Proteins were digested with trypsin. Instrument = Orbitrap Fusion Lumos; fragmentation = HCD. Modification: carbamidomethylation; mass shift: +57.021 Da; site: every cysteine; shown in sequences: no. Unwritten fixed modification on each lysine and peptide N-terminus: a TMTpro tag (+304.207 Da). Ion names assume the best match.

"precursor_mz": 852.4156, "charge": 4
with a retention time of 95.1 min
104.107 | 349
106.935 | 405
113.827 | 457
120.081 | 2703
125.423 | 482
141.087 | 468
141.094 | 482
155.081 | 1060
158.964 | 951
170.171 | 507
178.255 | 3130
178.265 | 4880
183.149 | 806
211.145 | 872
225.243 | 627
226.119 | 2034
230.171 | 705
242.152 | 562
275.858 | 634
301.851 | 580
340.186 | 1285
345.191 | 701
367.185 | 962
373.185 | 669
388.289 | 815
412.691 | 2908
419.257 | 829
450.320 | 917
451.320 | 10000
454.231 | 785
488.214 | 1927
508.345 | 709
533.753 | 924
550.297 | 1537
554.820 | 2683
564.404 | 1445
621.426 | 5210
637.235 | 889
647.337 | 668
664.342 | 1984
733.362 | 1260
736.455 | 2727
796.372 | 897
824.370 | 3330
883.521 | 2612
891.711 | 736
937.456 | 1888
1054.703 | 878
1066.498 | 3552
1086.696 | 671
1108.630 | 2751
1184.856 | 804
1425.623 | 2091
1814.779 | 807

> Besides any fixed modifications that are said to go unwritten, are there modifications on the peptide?
No modifications to list.

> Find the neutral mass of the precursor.
The m/z less the proton mass (1.00728), all multiplied by 4, is 3405.633 Da.

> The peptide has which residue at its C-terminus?
Residue: lysine (K).

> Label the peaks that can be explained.
y1 at 451.320 | y2 at 564.404 | y3 at 621.426 | y4 at 736.455 | y5 at 883.521 | y8 at 1108.630 | y8++ at 554.820 | b1 at 419.257 | b2 at 550.297 | b3 at 664.342 | b4 at 824.370 | b5 at 937.456 | b6 at 1066.498 | b10 at 1425.623 | a4 at 796.372 | PG internal at 155.081 | PL-CO internal at 183.149 | PL internal at 211.145 | PGA internal at 226.119 | PLE internal at 340.186 | PGAF internal at 373.185 | NPLE internal at 454.231 | PGAFD internal at 488.214 | immonium F at 120.081

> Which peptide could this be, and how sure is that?
NMNCIEMGGNPLENSGFEPGAFDGLK
Confidence: almost certain, 99%
Not ruled out: none

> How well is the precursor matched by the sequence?
The theoretical m/z is 852.4145, which gives an error of +1.3 ppm.

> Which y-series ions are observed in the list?
y1, y2, y3, y4, y5 and y8.

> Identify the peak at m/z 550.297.
m/z 550.297 is identified as b2, representing the first 2 residues (NM), charge 1+.